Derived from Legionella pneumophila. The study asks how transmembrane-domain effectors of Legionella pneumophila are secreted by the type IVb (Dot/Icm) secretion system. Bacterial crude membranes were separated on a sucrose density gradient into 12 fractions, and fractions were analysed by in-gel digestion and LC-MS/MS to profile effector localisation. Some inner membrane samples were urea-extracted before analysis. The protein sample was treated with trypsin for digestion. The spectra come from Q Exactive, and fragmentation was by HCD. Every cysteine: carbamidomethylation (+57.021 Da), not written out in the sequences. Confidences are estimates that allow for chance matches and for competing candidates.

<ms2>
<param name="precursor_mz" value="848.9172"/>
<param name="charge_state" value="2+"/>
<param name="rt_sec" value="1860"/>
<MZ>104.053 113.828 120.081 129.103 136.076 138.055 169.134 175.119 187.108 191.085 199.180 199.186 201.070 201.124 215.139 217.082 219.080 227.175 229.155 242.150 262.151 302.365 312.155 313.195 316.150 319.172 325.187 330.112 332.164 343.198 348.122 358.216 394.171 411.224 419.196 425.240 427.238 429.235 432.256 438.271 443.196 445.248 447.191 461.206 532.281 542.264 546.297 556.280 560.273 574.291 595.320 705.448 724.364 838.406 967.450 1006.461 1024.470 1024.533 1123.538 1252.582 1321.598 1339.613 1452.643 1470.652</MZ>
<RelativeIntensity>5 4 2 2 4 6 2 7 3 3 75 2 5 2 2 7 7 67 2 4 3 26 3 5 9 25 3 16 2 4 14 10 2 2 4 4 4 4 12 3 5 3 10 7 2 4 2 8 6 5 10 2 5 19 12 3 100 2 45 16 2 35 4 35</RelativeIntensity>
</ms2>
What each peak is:
175.12,y1 +R
262.15,y2 +S
319.17,y3 +G
432.26,y4 +L
595.32,y5 +Y
724.36,y6 +E
838.41,y7 +N
967.45,y8 +E
1024.47,y9 +G
1123.54,y10 +V
1252.58,y11 +E
1339.61,y12 +S
1470.65,y13 +M
227.18,b2 +II
358.22,b3 +M
445.25,b4 +S
574.29,b5 +E
1006.46,y9-H2O
1321.60,y12-H2O
1452.64,y13-H2O
427.24,b4-H2O
556.28,b5-H2O
199.18,a2
546.30,a5
191.09,internal MS-CO
201.07,internal MS-H2O
217.08,internal SE
219.08,internal MS
316.15,internal SEV
330.11,internal MSE-H2O
332.16,internal IMS
348.12,internal MSE
447.19,internal MSEV
461.21,internal IMSE
104.05,Imm-M
136.08,Imm-Y
Sequence: IIMSEVGENEYLGSR
Estimated confidence: 0.99
Mods: none
Elemental formula: C72H117N19O26S
Theoretical neutral mass: 1695.8138 Da
Share of listed intensity explained: 85%
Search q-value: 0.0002